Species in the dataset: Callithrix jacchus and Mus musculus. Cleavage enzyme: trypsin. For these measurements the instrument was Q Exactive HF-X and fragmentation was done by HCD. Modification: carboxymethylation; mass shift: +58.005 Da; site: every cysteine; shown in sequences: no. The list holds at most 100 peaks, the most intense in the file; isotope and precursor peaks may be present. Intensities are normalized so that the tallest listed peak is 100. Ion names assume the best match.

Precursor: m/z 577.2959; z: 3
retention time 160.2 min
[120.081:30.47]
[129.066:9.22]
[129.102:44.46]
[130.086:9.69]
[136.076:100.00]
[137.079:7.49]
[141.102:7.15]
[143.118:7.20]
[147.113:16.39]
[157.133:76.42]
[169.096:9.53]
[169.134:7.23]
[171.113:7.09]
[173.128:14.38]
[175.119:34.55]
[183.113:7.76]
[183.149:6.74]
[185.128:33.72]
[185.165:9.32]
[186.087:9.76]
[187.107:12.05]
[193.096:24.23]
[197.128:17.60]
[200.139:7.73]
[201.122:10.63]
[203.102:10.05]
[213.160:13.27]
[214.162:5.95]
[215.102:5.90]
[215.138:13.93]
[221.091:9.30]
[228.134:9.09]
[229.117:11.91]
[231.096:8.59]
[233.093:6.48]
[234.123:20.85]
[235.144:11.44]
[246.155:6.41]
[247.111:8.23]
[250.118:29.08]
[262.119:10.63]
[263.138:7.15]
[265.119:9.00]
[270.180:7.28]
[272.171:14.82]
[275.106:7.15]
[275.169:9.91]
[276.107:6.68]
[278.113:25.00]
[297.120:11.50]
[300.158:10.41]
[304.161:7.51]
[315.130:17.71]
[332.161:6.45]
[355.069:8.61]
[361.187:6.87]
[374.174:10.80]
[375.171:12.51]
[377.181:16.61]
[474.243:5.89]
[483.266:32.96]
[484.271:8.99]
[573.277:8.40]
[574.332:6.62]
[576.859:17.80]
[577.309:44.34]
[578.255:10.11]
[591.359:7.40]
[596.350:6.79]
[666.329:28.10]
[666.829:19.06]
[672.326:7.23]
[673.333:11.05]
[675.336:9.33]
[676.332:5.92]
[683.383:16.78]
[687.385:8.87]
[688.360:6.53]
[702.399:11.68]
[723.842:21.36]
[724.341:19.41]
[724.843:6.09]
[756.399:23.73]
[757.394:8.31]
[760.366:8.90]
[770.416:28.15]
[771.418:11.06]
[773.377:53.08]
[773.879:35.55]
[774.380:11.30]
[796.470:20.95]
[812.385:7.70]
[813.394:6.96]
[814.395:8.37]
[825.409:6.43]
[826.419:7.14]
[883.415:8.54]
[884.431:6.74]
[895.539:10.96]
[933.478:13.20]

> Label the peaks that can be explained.
175.12 (y1 +R); 304.16 (y2 +E); 573.28 (y9^2+); 666.33 (y11^2+ +SV); 723.84 (y12^2+ +D); 773.38 (y13^2+ +V); 185.13 (b2 +AI); 157.13 (a2); 270.18 (internal VAV); 666.83 (y11^2+ 13C); 724.34 (y12^2+ 13C); 724.84 (y12^2+ 13C2); 773.88 (y13^2+ 13C); 774.38 (y13^2+ 13C2)

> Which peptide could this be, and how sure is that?
AIVDSVAVEEQERER (0.99)

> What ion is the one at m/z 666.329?
m/z 666.329 corresponds to y11^2+, i.e. the last 11 residues (SVAVEEQERER), charge 2+.

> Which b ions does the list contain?
b2.